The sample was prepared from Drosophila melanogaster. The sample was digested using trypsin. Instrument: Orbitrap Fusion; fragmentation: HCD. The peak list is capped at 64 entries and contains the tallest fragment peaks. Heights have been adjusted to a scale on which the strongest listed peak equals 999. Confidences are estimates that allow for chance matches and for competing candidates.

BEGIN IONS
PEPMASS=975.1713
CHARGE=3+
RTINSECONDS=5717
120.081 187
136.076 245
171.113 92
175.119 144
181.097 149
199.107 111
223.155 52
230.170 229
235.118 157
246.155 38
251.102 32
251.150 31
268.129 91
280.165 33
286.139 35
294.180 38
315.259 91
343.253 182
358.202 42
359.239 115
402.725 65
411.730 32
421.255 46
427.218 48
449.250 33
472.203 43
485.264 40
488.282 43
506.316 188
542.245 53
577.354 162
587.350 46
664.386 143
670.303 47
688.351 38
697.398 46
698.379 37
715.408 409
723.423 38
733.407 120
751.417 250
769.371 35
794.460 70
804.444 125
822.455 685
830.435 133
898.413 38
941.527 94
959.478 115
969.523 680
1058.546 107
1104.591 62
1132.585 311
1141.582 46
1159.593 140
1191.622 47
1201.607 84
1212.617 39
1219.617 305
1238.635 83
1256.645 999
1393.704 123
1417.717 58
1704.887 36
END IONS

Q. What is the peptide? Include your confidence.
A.
1. (+229.16)-LYASSAFYSPTLHPTVEDQVELAR - 0.99

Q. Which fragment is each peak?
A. [(1256.65, "y11"), (822.46, "b6"), (969.52, "b7"), (715.41, "y6"), (1132.59, "b8"), (1219.62, "b9"), (751.42, "b5"), (136.08, "immonium Y"), (230.17, "whole tag"), (506.32, "b2"), (120.08, "immonium F"), (343.25, "b1"), (577.35, "b3"), (235.12, "int(HP)"), (181.10, "int(PT-18)"), (175.12, "y1"), (664.39, "b4"), (1159.59, "y10"), (830.44, "y7"), (804.44, "b6-18"), (1393.70, "y12"), (733.41, "b5-18"), (359.24, "y3"), (959.48, "y8"), (199.11, "int(PT)"), (1058.55, "y9"), (941.53, "a7"), (171.11, "int(PT-28)"), (268.13, "int(SPT-18)"), (315.26, "a1"), (1201.61, "b9-18"), (1238.64, "y11-18"), (794.46, "a6"), (1104.59, "a8"), (1417.72, "b11"), (542.25, "int(PTVED)"), (223.16, "int(LH-28)"), (427.22, "int(PTVE)"), (1191.62, "a9"), (670.30, "int(PTVEDQ)"), (587.35, "y5"), (1141.58, "y10-18"), (697.40, "y6-18"), (488.28, "y4"), (472.20, "int(VEDQ)"), (294.18, "y5^2+"), (723.42, "a5"), (246.16, "y2"), (688.35, "y12-18^2+"), (698.38, "y6-17"), (1704.89, "y15"), (286.14, "int(SPT)"), (449.25, "int(PTLH)"), (251.10, "int(YS)"), (251.15, "int(LH)")]